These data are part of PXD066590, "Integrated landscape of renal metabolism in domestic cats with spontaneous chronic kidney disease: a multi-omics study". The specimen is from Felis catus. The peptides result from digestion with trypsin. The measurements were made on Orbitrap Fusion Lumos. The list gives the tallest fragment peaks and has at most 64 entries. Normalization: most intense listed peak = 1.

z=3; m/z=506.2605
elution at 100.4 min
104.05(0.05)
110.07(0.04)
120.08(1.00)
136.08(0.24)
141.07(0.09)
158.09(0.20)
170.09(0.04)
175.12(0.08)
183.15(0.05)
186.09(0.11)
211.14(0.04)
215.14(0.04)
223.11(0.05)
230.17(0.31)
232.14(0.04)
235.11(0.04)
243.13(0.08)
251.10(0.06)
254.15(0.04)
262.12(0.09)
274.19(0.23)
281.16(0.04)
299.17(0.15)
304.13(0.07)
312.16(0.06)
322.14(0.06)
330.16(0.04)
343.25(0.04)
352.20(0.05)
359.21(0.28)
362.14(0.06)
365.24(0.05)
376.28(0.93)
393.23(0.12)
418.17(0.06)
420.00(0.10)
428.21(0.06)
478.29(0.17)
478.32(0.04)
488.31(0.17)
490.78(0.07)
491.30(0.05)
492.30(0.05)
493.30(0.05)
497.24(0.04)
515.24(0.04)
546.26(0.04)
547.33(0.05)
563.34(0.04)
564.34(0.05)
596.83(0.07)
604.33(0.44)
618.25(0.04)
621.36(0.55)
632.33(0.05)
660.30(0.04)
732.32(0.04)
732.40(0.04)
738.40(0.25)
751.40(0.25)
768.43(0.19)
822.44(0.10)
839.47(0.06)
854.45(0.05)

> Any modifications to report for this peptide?
The answer is yes: a TMT 6/10/11-plex tag on K11.

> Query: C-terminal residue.
Lysine, i.e. K.

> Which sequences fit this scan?
NALESYAFNMK(+229.16), 0.99

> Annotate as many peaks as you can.
104.05 imm. M; 120.08 imm. F; 136.08 imm. Y; 158.09 a2; 186.09 b2; 215.14 internal LE-CO; 223.11 internal SY-CO; 230.17 whole tag; 235.11 internal YA; 243.13 internal LE; 251.10 internal SY; 262.12 internal FN; 281.16 b3-H2O; 299.17 b3; 304.13 internal SYA-H2O; 312.16 internal LES-H2O; 322.14 internal SYA; 330.16 internal LES; 376.28 y1; 428.21 b4; 497.24 b5-H2O; 515.24 b5; 604.33 y3-NH3; 621.36 y3; 660.30 b6-H2O; 732.32 b7-NH3; 751.40 y4-NH3; 768.43 y4; 822.44 y5-NH3; 839.47 y5